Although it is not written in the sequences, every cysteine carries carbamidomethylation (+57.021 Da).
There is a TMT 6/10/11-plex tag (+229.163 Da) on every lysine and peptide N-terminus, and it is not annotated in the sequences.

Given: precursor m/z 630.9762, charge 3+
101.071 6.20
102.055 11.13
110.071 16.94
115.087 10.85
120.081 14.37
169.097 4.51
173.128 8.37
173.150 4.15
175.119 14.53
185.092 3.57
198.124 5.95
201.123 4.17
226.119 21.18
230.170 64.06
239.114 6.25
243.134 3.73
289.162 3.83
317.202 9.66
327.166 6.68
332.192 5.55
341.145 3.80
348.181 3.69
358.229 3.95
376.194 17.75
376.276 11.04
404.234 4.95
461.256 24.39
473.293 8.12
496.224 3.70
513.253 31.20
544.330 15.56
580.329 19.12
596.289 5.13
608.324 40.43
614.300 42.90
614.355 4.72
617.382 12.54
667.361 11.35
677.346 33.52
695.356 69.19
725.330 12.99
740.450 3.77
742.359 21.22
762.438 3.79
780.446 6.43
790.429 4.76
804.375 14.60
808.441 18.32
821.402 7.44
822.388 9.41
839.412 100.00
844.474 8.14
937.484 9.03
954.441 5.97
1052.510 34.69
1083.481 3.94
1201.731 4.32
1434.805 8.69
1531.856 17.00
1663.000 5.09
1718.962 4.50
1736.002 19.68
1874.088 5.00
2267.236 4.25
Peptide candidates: {"SSGFSLEDPQTHSNR": "99%"}
Mods: only the fixed ones; Chemical formula: C76[13C]4H124N23[15N]O29; Theoretical neutral mass: 1889.9071 Da; Error: -0.2 ppm; Bonds covered: 14 of 14; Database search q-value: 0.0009; Protein's organism: Homo sapiens; Termini: one end was not made by the enzyme; Order not fixed by the main ion series: none
Peak assignments: {"immonium Q": 101.071, "immonium E": 102.055, "immonium H": 110.071, "immonium F": 120.081, "SL-28 internal": 173.128, "y1": 175.119, "PQ-28 internal": 198.124, "SL internal": 201.123, "PQ internal": 226.119, "cleaved tag": 230.170, "TH internal": 239.114, "LE internal": 243.134, "y2": 289.162, "b1": 317.202, "PQT internal": 327.166, "DPQ internal": 341.145, "y3": 376.194, "b2": 404.234, "b3": 461.256, "y4-17": 496.224, "y4": 513.253, "a4": 580.329, "y5-18": 596.289, "b4": 608.324, "y5": 614.300, "a5": 667.361, "b5-18": 677.346, "b5": 695.356, "y6-17": 725.330, "y6": 742.359, "a6": 780.446, "b6-18": 790.429, "b6": 808.441, "y7-18": 821.402, "y7-17": 822.388, "y7": 839.412, "b7": 937.484, "y8": 954.441, "b8": 1052.510, "y9": 1083.481}

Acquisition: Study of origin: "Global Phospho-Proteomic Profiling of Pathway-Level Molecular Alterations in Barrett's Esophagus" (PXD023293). Organism: Homo sapiens. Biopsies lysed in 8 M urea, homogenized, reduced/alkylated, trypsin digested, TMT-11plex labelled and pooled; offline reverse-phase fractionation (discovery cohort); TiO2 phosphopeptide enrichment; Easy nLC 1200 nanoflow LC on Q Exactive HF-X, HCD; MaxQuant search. Experimental condition: material: esophageal biopsy; multiplexed: Barrett's esophagus, paired adjacent normal and non-Barrett's control biopsies. Digestion: trypsin. Which instrument? Q Exactive HF-X. Fragments with a clear isotope pattern were recalculated as singly charged ions.